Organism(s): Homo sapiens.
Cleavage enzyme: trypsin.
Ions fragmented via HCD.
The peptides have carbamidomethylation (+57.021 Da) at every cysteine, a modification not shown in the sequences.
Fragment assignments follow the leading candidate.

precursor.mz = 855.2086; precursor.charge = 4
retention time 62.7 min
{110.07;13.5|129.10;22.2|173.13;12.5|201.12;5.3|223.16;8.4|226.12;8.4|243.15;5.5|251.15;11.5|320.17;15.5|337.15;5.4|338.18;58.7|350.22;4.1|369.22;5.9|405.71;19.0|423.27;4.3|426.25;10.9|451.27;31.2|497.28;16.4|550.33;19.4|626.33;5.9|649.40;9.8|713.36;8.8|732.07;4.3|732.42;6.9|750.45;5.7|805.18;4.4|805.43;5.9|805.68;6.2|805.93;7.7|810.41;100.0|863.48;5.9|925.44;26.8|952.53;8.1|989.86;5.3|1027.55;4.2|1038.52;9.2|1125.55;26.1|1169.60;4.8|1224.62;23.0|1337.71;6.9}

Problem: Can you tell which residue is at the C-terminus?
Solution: Arginine, written R.

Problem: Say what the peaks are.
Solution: y(3) at 369.22, y(4) at 426.25, y(5) at 497.28, y(6) at 626.33, y(7) at 713.36, y(8) at 810.41, y(8)++ at 405.71, y(9) at 925.44, y(10) at 1038.52, y(11) at 1125.55, y(12) at 1224.62, y(13) at 1337.71, y(22)++ at 1169.60, y(28)+++ at 989.86, y(29)+++ at 1027.55, y(30)++++ at 805.18, b(2) at 201.12, b(3) at 338.18, b(4) at 451.27, b(5) at 550.33, b(6) at 649.40, b(7) at 750.45, b(9) at 952.53, b(15)++ at 805.93, b(20)+++ at 732.07, b(3)-H2O at 320.17, b(8)-H2O at 863.48, a(2) at 173.13, a(4) at 423.27, internal IH-CO at 223.16, internal AGP at 226.12, internal NK at 243.15, internal IH at 251.15, internal HIV at 350.22, imm. H at 110.07, y(30)++++ M+1 at 805.43, y(30)++++ M+2 at 805.68

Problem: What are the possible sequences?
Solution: SIHIVVTMAKSLENSVENKIVSLDPSEAGPPR, firm, 99%